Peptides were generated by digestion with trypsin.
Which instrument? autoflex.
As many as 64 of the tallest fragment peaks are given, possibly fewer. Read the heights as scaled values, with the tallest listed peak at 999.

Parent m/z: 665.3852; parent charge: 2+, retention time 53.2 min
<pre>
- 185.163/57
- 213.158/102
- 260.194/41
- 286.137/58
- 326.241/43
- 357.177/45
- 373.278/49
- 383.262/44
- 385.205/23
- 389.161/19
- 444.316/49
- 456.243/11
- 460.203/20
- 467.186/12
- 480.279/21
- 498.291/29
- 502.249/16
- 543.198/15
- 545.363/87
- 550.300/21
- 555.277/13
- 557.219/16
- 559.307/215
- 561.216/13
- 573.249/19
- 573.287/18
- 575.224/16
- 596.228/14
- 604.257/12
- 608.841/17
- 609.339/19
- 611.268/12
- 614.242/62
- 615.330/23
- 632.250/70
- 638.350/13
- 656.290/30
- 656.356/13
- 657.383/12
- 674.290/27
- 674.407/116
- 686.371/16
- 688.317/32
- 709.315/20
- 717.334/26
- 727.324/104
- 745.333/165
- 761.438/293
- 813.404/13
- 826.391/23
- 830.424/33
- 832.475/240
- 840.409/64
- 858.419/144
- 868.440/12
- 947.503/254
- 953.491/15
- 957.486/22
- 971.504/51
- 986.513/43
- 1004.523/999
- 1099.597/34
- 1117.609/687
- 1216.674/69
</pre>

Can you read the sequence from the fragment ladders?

The precursor is at m/z 665.3852, its charge is 2+, and its neutral mass is 1328.756 Da.

Reading from the C-terminal end, the y series starts at water plus a proton (19.018):
y2 260.194: +241.176 = a mass that would fit K + L/I
y3 373.278: +113.084 = L/I
y4 444.316: +71.038 = A
y5 545.363: +101.047 = T
y6 674.407: +129.044 = E
y7 761.438: +87.031 = S
y8 832.475: +71.037 = A
y9 947.503: +115.028 = D
y10 1004.523: +57.020 = G
y11 1117.609: +113.086 = L/I
y12 1216.674: +99.065 = V
From the last y ion up to MH+: 113.09 = L/I

b ladder from the N-terminus, baseline proton = 1.007:
b2 213.158: +212.151 = a mass that would fit L/I + V
b3 326.241: +113.083 = L/I
b4 383.262: +57.021 = G
b5 498.291: +115.029 = D
b7 656.356: +158.065 = a mass that would fit A + S, or G + T
b 957.486: +301.130 = a stretch that the mass alone does not identify
From the final b ion to the full peptide (MH+, water subtracted): 354.27 = a stretch that the mass alone does not identify

From these steps alone: LVLGDASETAL[gap 241.176]. L = Leu or Ile.

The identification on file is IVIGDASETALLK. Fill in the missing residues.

- LK: calculated 241.179, observed 241.176
Peptide mass: 1328.755 Da (calculated).

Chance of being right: 0.99
Peak labels: 260.194 = y2; 373.278 = y3; 444.316 = y4; 545.363 = y5; 674.407 = y6; 761.438 = y7; 832.475 = y8; 947.503 = y9; 1004.523 = y10; 1117.609 = y11; 559.307 = y11^2+; 1216.674 = y12; 608.841 = y12^2+; 213.158 = b2; 326.241 = b3; 383.262 = b4; 498.291 = b5; 656.356 = b7; 957.486 = b10; 657.383 = y6-17; 986.513 = y10-18; 1099.597 = y11-18; 550.300 = y11-18^2+; 480.279 = b5-18; 638.350 = b7-18; 868.440 = b9-18; 185.163 = a2; 286.137 = int IGD; 357.177 = int IGDA; 385.205 = int VIGD; 609.339 = y12^2+ 13C